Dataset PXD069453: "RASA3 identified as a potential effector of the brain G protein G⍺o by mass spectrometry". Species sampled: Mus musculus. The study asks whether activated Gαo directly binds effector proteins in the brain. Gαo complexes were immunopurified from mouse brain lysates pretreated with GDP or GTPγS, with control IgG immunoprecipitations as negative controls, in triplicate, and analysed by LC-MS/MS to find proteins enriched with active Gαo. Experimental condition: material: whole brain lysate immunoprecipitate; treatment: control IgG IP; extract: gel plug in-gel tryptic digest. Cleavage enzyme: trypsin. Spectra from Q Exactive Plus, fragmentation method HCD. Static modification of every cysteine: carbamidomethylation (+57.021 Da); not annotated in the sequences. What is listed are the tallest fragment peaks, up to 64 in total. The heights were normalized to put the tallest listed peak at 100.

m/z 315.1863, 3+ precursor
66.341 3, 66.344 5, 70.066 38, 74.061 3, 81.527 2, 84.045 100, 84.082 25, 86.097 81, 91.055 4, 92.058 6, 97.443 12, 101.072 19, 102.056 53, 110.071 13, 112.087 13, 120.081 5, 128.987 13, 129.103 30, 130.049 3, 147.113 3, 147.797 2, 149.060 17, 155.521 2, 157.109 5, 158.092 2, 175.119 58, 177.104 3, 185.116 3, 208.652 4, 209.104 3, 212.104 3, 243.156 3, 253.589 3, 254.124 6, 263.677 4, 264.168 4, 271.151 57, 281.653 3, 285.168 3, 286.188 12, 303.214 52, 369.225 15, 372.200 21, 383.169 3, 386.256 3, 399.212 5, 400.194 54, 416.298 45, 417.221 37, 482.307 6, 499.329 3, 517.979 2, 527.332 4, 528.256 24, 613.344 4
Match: RNEQLKR
Reliability: fair
Not ruled out: none
Measured neutral mass: 942.537 Da
Annotation: 84.045 = E-H2O immonium, 84.082 = K-NH3 immonium, 86.097 = L/I immonium, 101.072 = Q immonium, 102.056 = E immonium, 112.087 = R-NH3 immonium, 157.109 = y1-H2O, 158.092 = y1-NH3, 175.119 = y1, 208.652 = y3^2+, 243.156 = a2, 254.124 = b2-NH3, 264.168 = y4-NH3^2+, 271.151 = b2, 286.188 = y2-NH3, 303.214 = y2, 372.200 = a3, 383.169 = b3-NH3, 400.194 = b3, 416.298 = y3, 527.332 = y4-NH3, 528.256 = b4